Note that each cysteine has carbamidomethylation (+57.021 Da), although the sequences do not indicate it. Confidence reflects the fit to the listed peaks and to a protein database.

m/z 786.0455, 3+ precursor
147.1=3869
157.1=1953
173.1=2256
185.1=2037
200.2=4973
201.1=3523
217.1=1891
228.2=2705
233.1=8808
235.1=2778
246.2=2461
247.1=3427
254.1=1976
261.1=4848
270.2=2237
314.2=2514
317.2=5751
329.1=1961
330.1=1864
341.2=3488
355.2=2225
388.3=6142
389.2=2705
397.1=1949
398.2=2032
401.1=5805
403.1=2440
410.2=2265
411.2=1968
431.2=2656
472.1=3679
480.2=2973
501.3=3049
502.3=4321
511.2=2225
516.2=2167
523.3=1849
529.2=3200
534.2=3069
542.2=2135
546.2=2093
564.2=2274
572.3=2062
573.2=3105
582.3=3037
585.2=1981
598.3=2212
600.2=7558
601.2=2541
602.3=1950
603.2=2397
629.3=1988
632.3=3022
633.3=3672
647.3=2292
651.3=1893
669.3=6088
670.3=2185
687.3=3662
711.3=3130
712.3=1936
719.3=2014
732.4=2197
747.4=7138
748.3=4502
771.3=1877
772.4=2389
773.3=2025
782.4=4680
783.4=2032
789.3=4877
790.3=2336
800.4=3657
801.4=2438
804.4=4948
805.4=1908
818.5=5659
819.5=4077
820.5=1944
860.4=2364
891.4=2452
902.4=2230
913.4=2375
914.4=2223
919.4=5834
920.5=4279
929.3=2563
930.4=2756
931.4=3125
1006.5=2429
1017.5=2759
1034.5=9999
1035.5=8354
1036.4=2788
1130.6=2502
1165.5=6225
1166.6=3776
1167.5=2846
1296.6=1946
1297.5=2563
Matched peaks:
| m/z | ion |
|---|---|
| 147.1 | y1 |
| 246.2 | y2 |
| 317.2 | y3 |
| 388.3 | y4 |
| 501.3 | y5 |
| 632.3 | y6 |
| 747.4 | y7 |
| 818.5 | y8 |
| 919.4 | y9 |
| 1034.5 | y10 |
| 1165.5 | y11 |
| 1296.6 | y12 |
| 913.4 | y18++ |
| 261.1 | b2 |
| 732.4 | b7 |
| 789.3 | b8 |
| 860.4 | b9 |
| 719.3 | b14++ |
| 1017.5 | y10-NH3 |
| 771.3 | b8-H2O |
| 233.1 | a2 |
| 748.3 | y7 13C |
| 790.3 | b8 13C |
| 920.5 | y9 13C |
| 1035.5 | y10 13C |
| 1166.6 | y11 13C |
Best candidate: IFPSSEAGASLMMDTADMLAAVK - confident, 99%
Modifications: none
Measured neutral mass: 2355.115 Da

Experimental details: Sampled organism(s): Trichodesmium erythraeum IMS101. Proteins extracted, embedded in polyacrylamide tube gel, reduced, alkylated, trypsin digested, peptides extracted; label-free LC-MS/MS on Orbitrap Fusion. Conditions of this sample: strain: IMS101. Protease: trypsin. Instrument used: Orbitrap Fusion. MS2 resolution: low (0.5 m/z tolerance).